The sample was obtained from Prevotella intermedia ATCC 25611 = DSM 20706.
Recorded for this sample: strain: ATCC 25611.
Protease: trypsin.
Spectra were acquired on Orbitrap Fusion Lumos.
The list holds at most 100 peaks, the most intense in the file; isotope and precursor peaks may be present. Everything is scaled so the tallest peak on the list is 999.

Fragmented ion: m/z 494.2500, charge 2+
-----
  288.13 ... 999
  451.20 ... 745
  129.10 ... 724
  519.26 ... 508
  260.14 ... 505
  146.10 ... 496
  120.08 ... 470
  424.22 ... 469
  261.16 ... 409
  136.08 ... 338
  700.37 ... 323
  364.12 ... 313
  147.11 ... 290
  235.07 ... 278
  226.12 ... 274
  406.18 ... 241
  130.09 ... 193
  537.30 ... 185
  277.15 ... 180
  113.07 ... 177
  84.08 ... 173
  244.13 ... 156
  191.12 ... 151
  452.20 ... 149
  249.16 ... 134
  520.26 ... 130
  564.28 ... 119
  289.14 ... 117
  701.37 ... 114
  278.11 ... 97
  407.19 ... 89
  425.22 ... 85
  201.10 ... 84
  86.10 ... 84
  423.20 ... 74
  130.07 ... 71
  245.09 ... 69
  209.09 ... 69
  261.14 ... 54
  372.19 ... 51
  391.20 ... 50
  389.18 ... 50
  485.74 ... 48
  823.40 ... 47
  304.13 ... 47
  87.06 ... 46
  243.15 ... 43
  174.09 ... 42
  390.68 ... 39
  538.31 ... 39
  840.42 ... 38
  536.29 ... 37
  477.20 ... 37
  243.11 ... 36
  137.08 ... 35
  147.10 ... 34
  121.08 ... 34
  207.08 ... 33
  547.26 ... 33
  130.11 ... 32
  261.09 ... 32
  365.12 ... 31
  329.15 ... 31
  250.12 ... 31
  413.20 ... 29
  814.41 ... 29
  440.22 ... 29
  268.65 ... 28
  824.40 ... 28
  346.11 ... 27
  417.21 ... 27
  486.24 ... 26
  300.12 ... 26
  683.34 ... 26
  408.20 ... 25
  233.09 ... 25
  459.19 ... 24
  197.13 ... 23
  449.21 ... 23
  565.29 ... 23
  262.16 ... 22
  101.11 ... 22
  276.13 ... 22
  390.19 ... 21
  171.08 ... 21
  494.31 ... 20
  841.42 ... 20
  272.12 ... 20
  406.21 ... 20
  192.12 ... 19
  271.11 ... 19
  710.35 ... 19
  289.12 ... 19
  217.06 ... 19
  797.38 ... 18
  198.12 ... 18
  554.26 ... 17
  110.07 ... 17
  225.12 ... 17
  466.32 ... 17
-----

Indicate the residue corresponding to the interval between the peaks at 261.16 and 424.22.
The gap equals 163.06 and corresponds to tyrosine (Y), which has a residue mass of 163.06.

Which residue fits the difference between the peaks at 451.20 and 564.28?
The distance between the peaks is 113.08, which fits the residue mass of leucine or isoleucine (L/I), 113.08.

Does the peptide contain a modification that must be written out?
Yes. Modification(s): an acetaldehyde adduct on the N-terminus.

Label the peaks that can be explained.
84.08 is K-NH3 immonium, 86.10 is L/I immonium, 87.06 is N immonium, 101.11 is K immonium, 120.08 is F immonium, 121.08 is F immonium 13C, 129.10 is y1-H2O, 130.09 is y1-NH3, 130.11 is y1-H2O 13C, 136.08 is Y immonium, 137.08 is Y immonium 13C, 146.10 is a1, 147.10 is a1 13C, 147.11 is y1, 174.09 is b1, 243.15 is y2-H2O, 244.13 is y2-NH3, 249.16 is int. YI-CO, 250.12 is int. NY-CO, 260.14 is a2, 261.14 is a2 13C, 261.16 is y2, 262.16 is y2 13C, 271.11 is b2-NH3, 277.15 is int. YI, 278.11 is int. NY, 288.13 is b2, 289.14 is b2 13C, 391.20 is int. NYI, 406.21 is y3-H2O, 407.19 is y3-NH3, 408.20 is y3-NH3 13C, 423.20 is a3, 424.22 is y3, 425.22 is y3 13C, 440.22 is int. YIY, 451.20 is b3, 452.20 is b3 13C, 485.74 is parent-NH3²⁺, 486.24 is parent-NH3²⁺ 13C, 536.29 is a4, 537.30 is y4, 538.31 is y4 13C, 547.26 is b4-NH3, 554.26 is int. NYIY, 564.28 is b4, 565.29 is b4 13C, 683.34 is y5-NH3, 700.37 is y5, 701.37 is y5 13C, 797.38 is y6-NH3, 814.41 is y6

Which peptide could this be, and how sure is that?
  [Delta:H(2)C(2)]-FNYIYNK (90%)

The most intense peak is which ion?
m/z 288.13, ion b2, the first 2 residues (FN), charge 1+.